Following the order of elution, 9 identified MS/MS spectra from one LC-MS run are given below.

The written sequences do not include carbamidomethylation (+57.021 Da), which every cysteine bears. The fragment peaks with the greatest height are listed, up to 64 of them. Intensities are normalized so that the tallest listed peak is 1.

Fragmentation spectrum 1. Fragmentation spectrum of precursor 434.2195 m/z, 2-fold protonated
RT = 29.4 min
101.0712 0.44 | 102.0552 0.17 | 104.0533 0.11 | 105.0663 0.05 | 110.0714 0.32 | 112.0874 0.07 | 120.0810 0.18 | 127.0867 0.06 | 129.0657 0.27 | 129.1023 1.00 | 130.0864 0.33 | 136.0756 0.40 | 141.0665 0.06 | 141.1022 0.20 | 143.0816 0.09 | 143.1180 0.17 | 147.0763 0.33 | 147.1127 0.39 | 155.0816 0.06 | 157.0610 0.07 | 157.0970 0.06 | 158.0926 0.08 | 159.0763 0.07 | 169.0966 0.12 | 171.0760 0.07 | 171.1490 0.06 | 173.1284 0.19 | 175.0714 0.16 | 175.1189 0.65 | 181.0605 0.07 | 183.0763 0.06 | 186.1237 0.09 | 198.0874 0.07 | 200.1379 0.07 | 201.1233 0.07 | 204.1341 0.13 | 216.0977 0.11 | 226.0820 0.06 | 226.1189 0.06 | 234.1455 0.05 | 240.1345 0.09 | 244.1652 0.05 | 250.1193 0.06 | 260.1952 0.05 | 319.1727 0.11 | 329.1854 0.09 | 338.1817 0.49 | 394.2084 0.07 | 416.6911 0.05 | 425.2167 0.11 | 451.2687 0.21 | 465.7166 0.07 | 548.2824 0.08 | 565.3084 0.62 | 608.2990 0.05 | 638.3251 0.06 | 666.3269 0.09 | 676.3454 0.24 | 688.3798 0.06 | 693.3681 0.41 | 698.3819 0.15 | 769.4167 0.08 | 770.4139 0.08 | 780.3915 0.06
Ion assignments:
| m/z | ion |
|---|---|
| 175.1189 | y1+ |
| 338.1817 | y2+ |
| 451.2687 | y3+ |
| 565.3084 | y4+ |
| 693.3681 | y5+ |
| 175.0714 | b2+ |
| 158.0926 | y1-NH3+ |
| 548.2824 | y4-NH3+ |
| 676.3454 | y5-NH3+ |
| 157.0610 | b2-H2O+ |
| 147.0763 | a2+ |
| 425.2167 | prec-H2O++ |
| 101.0712 | immonium Q |
| 112.0874 | immonium R-NH3 |
| 136.0756 | immonium Y |
Candidates, best first:
1. SSQNLYR: 0.99
Monoisotopic mass: 866.4246 Da
Protein's organism: Mus musculus
Observed mass: 866.424 Da

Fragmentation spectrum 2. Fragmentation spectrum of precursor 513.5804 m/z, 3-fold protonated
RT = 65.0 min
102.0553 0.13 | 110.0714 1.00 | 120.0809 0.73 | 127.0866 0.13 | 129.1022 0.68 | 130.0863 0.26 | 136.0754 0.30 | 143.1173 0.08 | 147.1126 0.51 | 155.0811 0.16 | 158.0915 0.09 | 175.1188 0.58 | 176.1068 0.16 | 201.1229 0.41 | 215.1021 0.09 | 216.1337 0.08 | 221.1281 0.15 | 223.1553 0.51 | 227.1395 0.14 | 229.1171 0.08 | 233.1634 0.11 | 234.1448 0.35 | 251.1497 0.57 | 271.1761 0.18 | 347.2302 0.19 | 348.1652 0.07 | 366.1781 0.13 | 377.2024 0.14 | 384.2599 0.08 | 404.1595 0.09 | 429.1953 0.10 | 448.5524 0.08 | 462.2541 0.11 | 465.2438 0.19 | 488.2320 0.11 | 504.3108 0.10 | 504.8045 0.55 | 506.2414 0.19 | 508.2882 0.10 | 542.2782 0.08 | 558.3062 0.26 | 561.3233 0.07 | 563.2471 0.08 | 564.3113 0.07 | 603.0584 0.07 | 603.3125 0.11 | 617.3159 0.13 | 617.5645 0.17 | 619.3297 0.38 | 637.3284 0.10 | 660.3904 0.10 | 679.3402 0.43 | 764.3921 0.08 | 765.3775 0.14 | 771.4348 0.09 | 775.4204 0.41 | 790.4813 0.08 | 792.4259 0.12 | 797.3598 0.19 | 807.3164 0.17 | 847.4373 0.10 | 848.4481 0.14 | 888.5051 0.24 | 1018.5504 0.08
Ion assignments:
| m/z | ion |
|---|---|
| 147.1126 | y1+ |
| 377.2024 | y3+ |
| 506.2414 | y4+ |
| 619.3297 | y5+ |
| 847.4373 | y7+ |
| 563.2471 | b5+ |
| 807.3164 | b7+ |
| 404.1595 | b7++ |
| 129.1022 | y1-H2O+ |
| 130.0863 | y1-NH3+ |
| 488.2320 | y4-H2O+ |
| 102.0553 | immonium E |
Candidates, best first:
1. M(+15.99)KSEAEDILETEK: 0.90
Monoisotopic mass: 1537.7182 Da
Protein's organism: Mus musculus
Observed mass: 1537.719 Da
Another precursor seems to contribute: HLDVVDLSK, charge 2, m/z 513.29; its peaks: y2+ 234.1448, b2+ 251.1497, y3+ 347.2302, b3+ 366.1781, y4+ 462.2541, b4+ 465.2438, y5+ 561.3233, b5+ 564.3113, y6+ 660.3904, b6+ 679.3402, y7+ 775.4204, b7+ 792.4259, y8+ 888.5051

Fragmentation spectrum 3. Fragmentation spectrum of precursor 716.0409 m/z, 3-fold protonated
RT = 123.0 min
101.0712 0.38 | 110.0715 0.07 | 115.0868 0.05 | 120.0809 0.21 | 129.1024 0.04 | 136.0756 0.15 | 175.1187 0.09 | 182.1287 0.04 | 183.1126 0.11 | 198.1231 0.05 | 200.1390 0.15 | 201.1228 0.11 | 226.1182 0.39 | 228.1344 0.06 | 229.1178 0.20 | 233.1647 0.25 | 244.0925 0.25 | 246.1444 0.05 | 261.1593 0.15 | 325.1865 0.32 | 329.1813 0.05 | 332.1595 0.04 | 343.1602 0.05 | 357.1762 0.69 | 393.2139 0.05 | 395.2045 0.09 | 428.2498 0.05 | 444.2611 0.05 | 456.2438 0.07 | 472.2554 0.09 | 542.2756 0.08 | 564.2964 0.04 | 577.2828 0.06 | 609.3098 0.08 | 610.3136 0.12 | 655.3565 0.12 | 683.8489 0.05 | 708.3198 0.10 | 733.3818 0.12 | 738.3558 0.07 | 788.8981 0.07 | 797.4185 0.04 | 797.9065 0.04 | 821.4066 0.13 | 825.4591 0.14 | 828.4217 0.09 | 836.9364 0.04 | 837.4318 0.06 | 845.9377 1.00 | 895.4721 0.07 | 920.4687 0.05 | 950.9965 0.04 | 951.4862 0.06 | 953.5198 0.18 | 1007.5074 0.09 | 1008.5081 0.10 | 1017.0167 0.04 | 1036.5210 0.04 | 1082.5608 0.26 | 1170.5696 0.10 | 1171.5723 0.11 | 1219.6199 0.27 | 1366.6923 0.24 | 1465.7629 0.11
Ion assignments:
| m/z | ion |
|---|---|
| 175.1187 | y1+ |
| 395.2045 | y3+ |
| 542.2756 | y4+ |
| 655.3565 | y5+ |
| 825.4591 | y7+ |
| 953.5198 | y8+ |
| 1082.5608 | y9+ |
| 1219.6199 | y10+ |
| 610.3136 | y10++ |
| 1366.6923 | y11+ |
| 683.8489 | y11++ |
| 1465.7629 | y12+ |
| 733.3818 | y12++ |
| 797.4185 | y13++ |
| 845.9377 | y14++ |
| 895.4721 | y15++ |
| 1017.0167 | y17++ |
| 229.1178 | b2+ |
| 357.1762 | b3+ |
| 456.2438 | b4+ |
| 788.8981 | y13-NH3++ |
| 836.9364 | y14-H2O++ |
| 837.4318 | y14-NH3++ |
| 950.9965 | y16-NH3++ |
| 1008.5081 | y17-NH3++ |
| 201.1228 | a2+ |
| 329.1813 | a3+ |
| 428.2498 | a4+ |
| 198.1231 | int PQ-CO |
| 200.1390 | int QV-CO |
| 226.1182 | int PQ |
| 228.1344 | int QV |
| 244.0925 | int DQ |
| 325.1865 | int QVP |
| 343.1602 | int DQV |
| 472.2554 | int PQVF |
| 609.3098 | int PQVFH |
| 738.3558 | int PQVFHE |
| 101.0712 | immonium Q |
| 110.0715 | immonium H |
| 120.0809 | immonium F |
| 136.0756 | immonium Y |
Candidates, best first:
1. IDQVPQVFHEQGILFGYR: 0.99
Monoisotopic mass: 2145.1007 Da
Protein's organism: Mus musculus
Observed mass: 2145.101 Da
Another precursor seems to contribute: LFYSVLMSDVEK, charge 2, m/z 715.87; its peaks: b2+ 261.1593, y5+ 577.2828, y6+ 708.3198, y7+ 821.4066, y8+ 920.4687, y9+ 1007.5074, y10+ 1170.5696

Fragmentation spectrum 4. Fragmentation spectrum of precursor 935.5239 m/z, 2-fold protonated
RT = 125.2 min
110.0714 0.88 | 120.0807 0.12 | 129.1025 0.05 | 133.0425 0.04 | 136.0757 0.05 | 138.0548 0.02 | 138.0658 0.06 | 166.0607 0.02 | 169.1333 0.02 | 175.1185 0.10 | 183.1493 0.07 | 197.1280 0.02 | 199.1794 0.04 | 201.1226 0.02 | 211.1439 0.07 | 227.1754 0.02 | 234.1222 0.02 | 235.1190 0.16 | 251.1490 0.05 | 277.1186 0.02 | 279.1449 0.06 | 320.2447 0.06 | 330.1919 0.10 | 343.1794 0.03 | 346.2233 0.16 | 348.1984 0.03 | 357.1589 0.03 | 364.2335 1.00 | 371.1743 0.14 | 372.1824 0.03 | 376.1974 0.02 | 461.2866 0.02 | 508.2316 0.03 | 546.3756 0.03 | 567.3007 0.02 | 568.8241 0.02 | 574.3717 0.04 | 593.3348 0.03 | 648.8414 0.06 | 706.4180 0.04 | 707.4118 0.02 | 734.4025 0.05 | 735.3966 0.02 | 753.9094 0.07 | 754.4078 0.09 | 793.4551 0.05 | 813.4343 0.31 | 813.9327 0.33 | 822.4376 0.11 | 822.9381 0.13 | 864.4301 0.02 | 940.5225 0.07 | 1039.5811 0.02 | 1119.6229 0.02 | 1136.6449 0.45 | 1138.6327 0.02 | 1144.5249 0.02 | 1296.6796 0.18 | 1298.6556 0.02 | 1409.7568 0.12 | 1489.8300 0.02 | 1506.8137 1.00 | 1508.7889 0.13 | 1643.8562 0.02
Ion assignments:
| m/z | ion |
|---|---|
| 175.1185 | y1+ |
| 593.3348 | y5+ |
| 706.4180 | y6+ |
| 793.4551 | y7+ |
| 940.5225 | y8+ |
| 1039.5811 | y9+ |
| 1136.6449 | y10+ |
| 568.8241 | y10++ |
| 1296.6796 | y11+ |
| 648.8414 | y11++ |
| 1409.7568 | y12+ |
| 1506.8137 | y13+ |
| 753.9094 | y13++ |
| 1643.8562 | y14+ |
| 822.4376 | y14++ |
| 227.1754 | b2+ |
| 364.2335 | b3+ |
| 461.2866 | b4+ |
| 574.3717 | b5+ |
| 734.4025 | b6+ |
| 1119.6229 | y10-NH3+ |
| 813.9327 | y14-NH3++ |
| 346.2233 | b3-H2O+ |
| 813.4343 | b7-H2O+ |
| 199.1794 | a2+ |
| 546.3756 | a5+ |
| 169.1333 | int PV-CO |
| 183.1493 | int PL-CO |
| 197.1280 | int PV |
| 201.1226 | int SL |
| 211.1439 | int PL |
| 235.1190 | int HP |
| 251.1490 | int LH |
| 357.1589 | int CPV |
| 371.1743 | int PLC |
| 508.2316 | int HPLC |
| 110.0714 | immonium H |
| 120.0807 | immonium F |
| 133.0425 | immonium C(cam) |
| 136.0757 | immonium Y |
| 754.4078 | y13++ isotope |
| 822.9381 | y14++ isotope |
Candidates, best first:
1. ILHPLCPVFSLGYVVR: 0.99
Monoisotopic mass: 1869.0335 Da
Protein's organism: Mus musculus
Observed mass: 1869.033 Da

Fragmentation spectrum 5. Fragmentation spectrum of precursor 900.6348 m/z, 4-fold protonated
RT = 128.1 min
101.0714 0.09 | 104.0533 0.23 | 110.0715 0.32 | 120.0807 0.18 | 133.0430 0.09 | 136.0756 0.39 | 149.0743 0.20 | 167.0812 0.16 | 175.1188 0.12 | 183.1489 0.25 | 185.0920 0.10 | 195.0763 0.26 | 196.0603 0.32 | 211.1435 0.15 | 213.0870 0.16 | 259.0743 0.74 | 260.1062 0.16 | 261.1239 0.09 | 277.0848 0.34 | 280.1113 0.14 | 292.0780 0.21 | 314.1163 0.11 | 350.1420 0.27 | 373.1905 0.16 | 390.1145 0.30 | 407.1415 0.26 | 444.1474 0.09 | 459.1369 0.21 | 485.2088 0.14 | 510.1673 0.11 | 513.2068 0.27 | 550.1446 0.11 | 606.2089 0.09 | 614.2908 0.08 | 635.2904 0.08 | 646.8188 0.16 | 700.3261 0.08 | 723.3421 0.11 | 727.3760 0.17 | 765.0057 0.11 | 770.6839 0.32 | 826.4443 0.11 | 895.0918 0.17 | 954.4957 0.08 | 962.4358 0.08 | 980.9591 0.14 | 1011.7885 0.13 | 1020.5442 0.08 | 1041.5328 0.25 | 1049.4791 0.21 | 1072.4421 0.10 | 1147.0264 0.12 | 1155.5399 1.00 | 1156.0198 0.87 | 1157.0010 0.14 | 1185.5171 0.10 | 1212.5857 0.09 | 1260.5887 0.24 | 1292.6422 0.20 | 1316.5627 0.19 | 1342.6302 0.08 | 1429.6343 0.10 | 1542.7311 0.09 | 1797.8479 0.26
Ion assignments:
| m/z | ion |
|---|---|
| 175.1188 | y1+ |
| 614.2908 | y4+ |
| 727.3760 | y5+ |
| 826.4443 | y6+ |
| 954.4957 | y7+ |
| 1041.5328 | y8+ |
| 1292.6422 | y10+ |
| 646.8188 | y10++ |
| 1797.8479 | y14+ |
| 980.9591 | y15++ |
| 1049.4791 | y16++ |
| 770.6839 | y18+++ |
| 1260.5887 | y20++ |
| 895.0918 | y21+++ |
| 962.4358 | y23+++ |
| 277.0848 | b2+ |
| 213.0870 | b2-CH4SO+ |
| 259.0743 | b2-H2O+ |
| 390.1145 | b3-H2O+ |
| 550.1446 | b4-H2O+ |
| 183.1489 | int PI-CO |
| 211.1435 | int PI |
| 261.1239 | int YP |
| 292.0780 | int MC |
| 510.1673 | int CFSD |
| 513.2068 | int PDHY |
| 723.3421 | int PIPDHY |
| 101.0714 | immonium Q |
| 104.0533 | immonium M |
| 110.0715 | immonium H |
| 120.0807 | immonium F |
| 133.0430 | immonium C(cam) |
| 136.0756 | immonium Y |
Candidates, best first:
1. EM(+15.99)MCFSDYPIPDHYPNYMHNSQVLEYFR: 0.99
Monoisotopic mass: 3598.5091 Da
Protein's organism: Mus musculus
Observed mass: 3598.510 Da
Another precursor seems to contribute: MQLIMLCYNPDFEK, charge 2, m/z 901.42; its peaks: b2+ 260.1062, b3+ 373.1905, y8+ 1072.4421, y9+ 1185.5171, y10+ 1316.5627, y12+ 1542.7311

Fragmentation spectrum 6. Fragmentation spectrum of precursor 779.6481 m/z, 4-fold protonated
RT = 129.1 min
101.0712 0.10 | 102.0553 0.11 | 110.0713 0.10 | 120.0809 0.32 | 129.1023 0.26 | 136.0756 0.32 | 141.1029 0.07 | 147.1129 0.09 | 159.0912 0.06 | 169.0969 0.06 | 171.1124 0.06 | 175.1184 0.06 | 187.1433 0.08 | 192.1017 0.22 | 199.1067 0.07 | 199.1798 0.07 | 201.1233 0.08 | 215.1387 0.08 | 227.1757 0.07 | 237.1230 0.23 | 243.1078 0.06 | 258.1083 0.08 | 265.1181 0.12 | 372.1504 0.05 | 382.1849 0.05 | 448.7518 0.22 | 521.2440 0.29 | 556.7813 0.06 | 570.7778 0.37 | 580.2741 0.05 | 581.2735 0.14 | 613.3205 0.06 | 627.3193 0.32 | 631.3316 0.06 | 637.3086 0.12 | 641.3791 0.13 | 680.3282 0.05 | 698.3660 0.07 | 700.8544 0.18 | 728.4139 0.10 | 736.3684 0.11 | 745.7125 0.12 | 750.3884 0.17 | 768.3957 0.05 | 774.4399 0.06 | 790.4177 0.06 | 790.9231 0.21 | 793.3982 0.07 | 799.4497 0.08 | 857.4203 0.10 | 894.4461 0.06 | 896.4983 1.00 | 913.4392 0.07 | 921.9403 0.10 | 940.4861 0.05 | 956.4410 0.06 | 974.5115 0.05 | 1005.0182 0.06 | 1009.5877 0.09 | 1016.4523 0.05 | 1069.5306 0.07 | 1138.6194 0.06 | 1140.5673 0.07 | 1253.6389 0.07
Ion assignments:
| m/z | ion |
|---|---|
| 147.1129 | y1+ |
| 641.3791 | y5+ |
| 728.4139 | y6+ |
| 799.4497 | y7+ |
| 896.4983 | y8+ |
| 448.7518 | y8++ |
| 1009.5877 | y9+ |
| 1138.6194 | y10+ |
| 265.1181 | b2+ |
| 129.1023 | y1-H2O+ |
| 790.9231 | y14-H2O++ |
| 382.1849 | b8-H2O++ |
| 1140.5673 | b11-H2O+ |
| 570.7778 | b11-H2O++ |
| 237.1230 | a2+ |
| 141.1029 | int PA-CO |
| 169.0969 | int PA |
| 171.1124 | int TP-CO |
| 187.1433 | int TI-CO |
| 199.1067 | int TP |
| 215.1387 | int TI |
| 243.1078 | int NQ |
| 258.1083 | int QE |
| 372.1504 | int NQE |
| 637.3086 | int PASPFH |
| 101.0712 | immonium Q |
| 102.0553 | immonium E |
| 110.0713 | immonium H |
| 120.0809 | immonium F |
| 136.0756 | immonium Y |
Candidates, best first:
1. YTPPGAGHYTIM(+15.99)VLFANQEIPASPFHIK: 0.90
Monoisotopic mass: 3114.5637 Da
Protein's organism: Mus musculus
Observed mass: 3114.563 Da

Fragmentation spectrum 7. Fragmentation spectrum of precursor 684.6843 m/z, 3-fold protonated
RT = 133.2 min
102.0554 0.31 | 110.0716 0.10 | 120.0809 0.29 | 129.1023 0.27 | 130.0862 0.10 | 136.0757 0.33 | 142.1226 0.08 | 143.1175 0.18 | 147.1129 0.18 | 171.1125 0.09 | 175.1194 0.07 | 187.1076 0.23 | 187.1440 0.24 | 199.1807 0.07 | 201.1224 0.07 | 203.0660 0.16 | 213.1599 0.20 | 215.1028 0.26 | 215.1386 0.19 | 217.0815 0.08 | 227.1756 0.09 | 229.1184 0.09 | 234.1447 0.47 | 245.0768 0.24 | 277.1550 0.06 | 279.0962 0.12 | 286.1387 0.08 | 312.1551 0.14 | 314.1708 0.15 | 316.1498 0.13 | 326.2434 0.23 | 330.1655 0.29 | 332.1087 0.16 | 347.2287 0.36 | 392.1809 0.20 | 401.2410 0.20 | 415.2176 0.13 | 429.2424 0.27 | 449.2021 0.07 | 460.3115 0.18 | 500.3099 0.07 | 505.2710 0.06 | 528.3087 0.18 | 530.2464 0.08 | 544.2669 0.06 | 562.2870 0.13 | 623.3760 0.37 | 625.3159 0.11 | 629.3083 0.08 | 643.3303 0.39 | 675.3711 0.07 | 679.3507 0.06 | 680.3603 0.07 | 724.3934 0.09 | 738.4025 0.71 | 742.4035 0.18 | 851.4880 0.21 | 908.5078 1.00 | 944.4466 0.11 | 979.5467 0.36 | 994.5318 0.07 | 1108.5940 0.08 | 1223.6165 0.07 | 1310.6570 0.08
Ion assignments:
| m/z | ion |
|---|---|
| 147.1129 | y1+ |
| 234.1447 | y2+ |
| 347.2287 | y3+ |
| 460.3115 | y4+ |
| 623.3760 | y5+ |
| 738.4025 | y6+ |
| 851.4880 | y7+ |
| 908.5078 | y8+ |
| 979.5467 | y9+ |
| 1108.5940 | y10+ |
| 1223.6165 | y11+ |
| 1310.6570 | y12+ |
| 215.1386 | b2+ |
| 330.1655 | b3+ |
| 528.3087 | b5+ |
| 643.3303 | b6+ |
| 742.4035 | b7+ |
| 129.1023 | y1-H2O+ |
| 130.0862 | y1-NH3+ |
| 312.1551 | b3-H2O+ |
| 625.3159 | b6-H2O+ |
| 724.3934 | b7-H2O+ |
| 187.1440 | a2+ |
| 500.3099 | a5+ |
| 143.1175 | int GL-CO |
| 171.1125 | int GL |
| 187.1076 | int VS |
| 199.1807 | int LL-CO |
| 201.1224 | int LS |
| 203.0660 | int SD |
| 215.1028 | int DV |
| 217.0815 | int TD |
| 227.1756 | int LL |
| 229.1184 | int LD |
| 245.0768 | int DE |
| 277.1550 | int YL |
| 279.0962 | int DY |
| 286.1387 | int GLD |
| 314.1708 | int DVV |
| 316.1498 | int TDV |
| 332.1087 | int SDE |
| 392.1809 | int LDY |
| 415.2176 | int TDVV |
| 449.2021 | int GLDY |
| 102.0554 | immonium E |
| 136.0757 | immonium Y |
Candidates, best first:
1. LTDVVDVSDEAGLDYLLSK: 0.99
Monoisotopic mass: 2051.0310 Da
Protein's organism: Mus musculus
Observed mass: 2051.031 Da

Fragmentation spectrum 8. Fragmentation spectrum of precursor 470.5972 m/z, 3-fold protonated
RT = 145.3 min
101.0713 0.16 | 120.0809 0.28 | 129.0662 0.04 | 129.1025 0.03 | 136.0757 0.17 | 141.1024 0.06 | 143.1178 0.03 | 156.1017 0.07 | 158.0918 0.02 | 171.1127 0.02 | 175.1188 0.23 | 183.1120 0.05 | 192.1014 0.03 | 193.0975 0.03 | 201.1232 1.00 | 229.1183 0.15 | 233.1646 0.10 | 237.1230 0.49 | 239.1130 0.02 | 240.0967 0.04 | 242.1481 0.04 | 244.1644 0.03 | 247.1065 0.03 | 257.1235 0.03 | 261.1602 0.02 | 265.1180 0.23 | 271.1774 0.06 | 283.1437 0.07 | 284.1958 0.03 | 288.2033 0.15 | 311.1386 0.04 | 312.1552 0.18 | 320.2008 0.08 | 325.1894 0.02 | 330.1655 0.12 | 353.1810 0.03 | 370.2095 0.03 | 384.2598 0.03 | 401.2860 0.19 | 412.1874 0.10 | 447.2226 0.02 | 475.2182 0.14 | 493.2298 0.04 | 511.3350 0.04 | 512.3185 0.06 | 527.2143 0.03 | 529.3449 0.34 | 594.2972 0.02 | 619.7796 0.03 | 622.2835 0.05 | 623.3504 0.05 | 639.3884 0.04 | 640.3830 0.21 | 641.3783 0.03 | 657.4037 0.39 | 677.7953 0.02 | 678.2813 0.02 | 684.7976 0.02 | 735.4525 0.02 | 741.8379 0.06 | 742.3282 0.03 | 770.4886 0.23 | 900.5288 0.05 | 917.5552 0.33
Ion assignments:
| m/z | ion |
|---|---|
| 175.1188 | y1+ |
| 288.2033 | y2+ |
| 401.2860 | y3+ |
| 529.3449 | y4+ |
| 657.4037 | y5+ |
| 770.4886 | y6+ |
| 917.5552 | y7+ |
| 229.1183 | b2+ |
| 330.1655 | b3+ |
| 493.2298 | b4+ |
| 158.0918 | y1-NH3+ |
| 271.1774 | y2-NH3+ |
| 384.2598 | y3-NH3+ |
| 511.3350 | y4-H2O+ |
| 512.3185 | y4-NH3+ |
| 640.3830 | y5-NH3+ |
| 900.5288 | y7-NH3+ |
| 312.1552 | b3-H2O+ |
| 475.2182 | b4-H2O+ |
| 622.2835 | b5-H2O+ |
| 201.1232 | a2+ |
| 233.1646 | int FI-CO |
| 237.1230 | int TY-CO |
| 242.1481 | int IQ |
| 247.1065 | int TY-H2O |
| 257.1235 | int QQ |
| 261.1602 | int FI |
| 265.1180 | int TY |
| 283.1437 | int YF-CO |
| 311.1386 | int YF |
| 370.2095 | int IQQ |
| 412.1874 | int TYF |
| 101.0713 | immonium Q |
| 120.0809 | immonium F |
| 136.0757 | immonium Y |
Candidates, best first:
1. DITYFIQQLLR: 0.99
Monoisotopic mass: 1408.7715 Da
Observed mass: 1408.770 Da

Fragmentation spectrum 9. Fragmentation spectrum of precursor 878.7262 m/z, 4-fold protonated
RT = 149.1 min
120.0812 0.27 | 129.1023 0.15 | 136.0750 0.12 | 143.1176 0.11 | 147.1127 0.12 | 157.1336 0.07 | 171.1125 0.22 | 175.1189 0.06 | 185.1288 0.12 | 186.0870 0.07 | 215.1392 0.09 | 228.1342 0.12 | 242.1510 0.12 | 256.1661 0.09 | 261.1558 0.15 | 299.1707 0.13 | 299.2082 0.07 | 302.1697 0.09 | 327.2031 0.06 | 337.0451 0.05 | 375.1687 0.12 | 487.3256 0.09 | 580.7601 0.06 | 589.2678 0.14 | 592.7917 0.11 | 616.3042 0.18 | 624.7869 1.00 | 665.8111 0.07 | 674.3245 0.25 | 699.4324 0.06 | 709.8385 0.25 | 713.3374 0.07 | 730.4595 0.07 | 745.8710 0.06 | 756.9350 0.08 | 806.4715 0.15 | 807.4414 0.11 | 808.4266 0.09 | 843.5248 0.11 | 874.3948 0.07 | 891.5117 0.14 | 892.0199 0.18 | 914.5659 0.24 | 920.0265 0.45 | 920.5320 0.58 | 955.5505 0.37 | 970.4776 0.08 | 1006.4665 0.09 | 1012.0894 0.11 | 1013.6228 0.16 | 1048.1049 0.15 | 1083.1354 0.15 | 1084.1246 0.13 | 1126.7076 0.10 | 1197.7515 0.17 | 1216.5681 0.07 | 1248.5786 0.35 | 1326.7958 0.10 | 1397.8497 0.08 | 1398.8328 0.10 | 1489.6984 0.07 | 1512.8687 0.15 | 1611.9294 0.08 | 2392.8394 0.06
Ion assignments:
| m/z | ion |
|---|---|
| 147.1127 | y1+ |
| 261.1558 | y2+ |
| 487.3256 | y4+ |
| 730.4595 | y6+ |
| 843.5248 | y7+ |
| 914.5659 | y8+ |
| 1013.6228 | y9+ |
| 1126.7076 | y10+ |
| 1197.7515 | y11+ |
| 1326.7958 | y12+ |
| 1397.8497 | y13+ |
| 699.4324 | y13++ |
| 1512.8687 | y14+ |
| 756.9350 | y14++ |
| 1611.9294 | y15+ |
| 806.4715 | y15++ |
| 891.5117 | y17++ |
| 920.0265 | y18++ |
| 955.5505 | y19++ |
| 1012.0894 | y20++ |
| 1083.1354 | y22++ |
| 171.1125 | b2+ |
| 228.1342 | b3+ |
| 375.1687 | b4+ |
| 616.3042 | b6+ |
| 1006.4665 | b9+ |
| 1248.5786 | b12+ |
| 1489.6984 | b15+ |
| 129.1023 | y1-H2O+ |
| 713.3374 | b7-NH3+ |
| 143.1176 | a2+ |
| 157.1336 | int AI-CO |
| 185.1288 | int AI |
| 186.0870 | int NA |
| 242.1510 | int LQ |
| 256.1661 | int AAI |
| 299.1707 | int IAGG |
| 327.2031 | int AAIA |
| 120.0812 | immonium F |
| 892.0199 | y17++ isotope |
| 920.5320 | y18++ isotope |
Candidates, best first:
1. VAGM(+15.99)LQNFEGNAVAAIAGGLVDAEALVALKDLLNK: 0.99
Monoisotopic mass: 3510.8756 Da
Protein's organism: Mus musculus
Observed mass: 3510.876 Da

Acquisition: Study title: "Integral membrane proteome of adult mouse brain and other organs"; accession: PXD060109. Biological source: Mus musculus. Conditions of this sample: genotype: wild type; material: bladder; extract: integral membrane fraction (carbonate-extracted); time: adult. Proteolysis was carried out with trypsin.